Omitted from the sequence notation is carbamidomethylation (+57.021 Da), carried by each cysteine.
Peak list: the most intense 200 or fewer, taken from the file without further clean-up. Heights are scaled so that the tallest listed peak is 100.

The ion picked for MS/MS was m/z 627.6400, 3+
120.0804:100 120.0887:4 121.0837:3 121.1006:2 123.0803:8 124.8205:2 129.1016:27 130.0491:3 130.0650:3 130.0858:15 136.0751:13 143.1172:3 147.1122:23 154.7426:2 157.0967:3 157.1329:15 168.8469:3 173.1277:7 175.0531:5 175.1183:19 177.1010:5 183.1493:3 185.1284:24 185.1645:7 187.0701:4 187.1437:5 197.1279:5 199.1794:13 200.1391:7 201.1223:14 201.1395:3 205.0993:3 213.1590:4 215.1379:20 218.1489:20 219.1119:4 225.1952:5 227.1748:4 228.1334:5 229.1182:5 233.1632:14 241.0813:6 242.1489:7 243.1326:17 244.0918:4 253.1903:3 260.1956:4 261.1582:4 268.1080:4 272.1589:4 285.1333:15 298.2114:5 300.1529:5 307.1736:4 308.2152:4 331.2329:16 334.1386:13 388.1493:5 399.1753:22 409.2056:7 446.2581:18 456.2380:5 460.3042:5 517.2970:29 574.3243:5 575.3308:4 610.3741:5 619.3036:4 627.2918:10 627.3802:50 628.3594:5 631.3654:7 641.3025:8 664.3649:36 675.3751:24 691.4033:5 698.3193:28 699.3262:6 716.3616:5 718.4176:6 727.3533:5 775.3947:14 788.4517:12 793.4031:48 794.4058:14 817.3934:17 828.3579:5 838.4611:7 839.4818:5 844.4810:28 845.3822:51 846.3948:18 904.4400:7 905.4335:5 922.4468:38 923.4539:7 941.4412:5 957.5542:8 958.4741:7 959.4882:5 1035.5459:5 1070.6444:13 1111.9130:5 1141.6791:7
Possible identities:
1) FHNLEGFLEEFADIAK as its M+1 isotope - 90%
Monoisotopic mass: 1878.9152 Da | Protein match: Chromodomain-helicase-DNA-binding protein 4 (CHD4, Q14839) | Protein positions: 924-939 | Species: Homo sapiens | Measured neutral mass: 1879.898 Da (M+1 peak) | Stretches of unproven order: F1-H2, L4-E5
Labelled peaks: immonium F at 120.0804; immonium F 13C at 121.0837; y1-18 at 129.1016; y1-17 at 130.0858; y1 at 147.1122; int. IA-28 at 157.1329; int. IA at 185.1284; int. EG at 187.0701; y2-18 at 200.1391; y2-17 at 201.1223; int. LE-28 at 215.1379; y2 at 218.1489; int. FA at 219.1119; int. NL at 228.1334; int. DI at 229.1182; int. FL-28 at 233.1632; int. LE at 243.1326; int. FL at 261.1582; b2 at 285.1333; int. LEG at 300.1529; y3 at 331.2329; int. EGF at 334.1386; b3 at 399.1753; y4 at 446.2581; y5 at 517.2970; b5 at 641.3025; y6 at 664.3649; b6 at 698.3193; b6 13C at 699.3262; y7-18 at 775.3947; y7 at 793.4031; y7 13C at 794.4058; a7 at 817.3934; b7-17 at 828.3579; b7 at 845.3822; y8-18 at 904.4400; y8 at 922.4468; y8 13C at 923.4539; b8-17 at 941.4412; b8 at 958.4741

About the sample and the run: Species: Homo sapiens. Conditions of this sample: run type: fraction series; strain: HEK293; material: cells; dose: 1 mg peptide; fraction: 02. The digest was prepared with trypsin. Fragmented using HCD.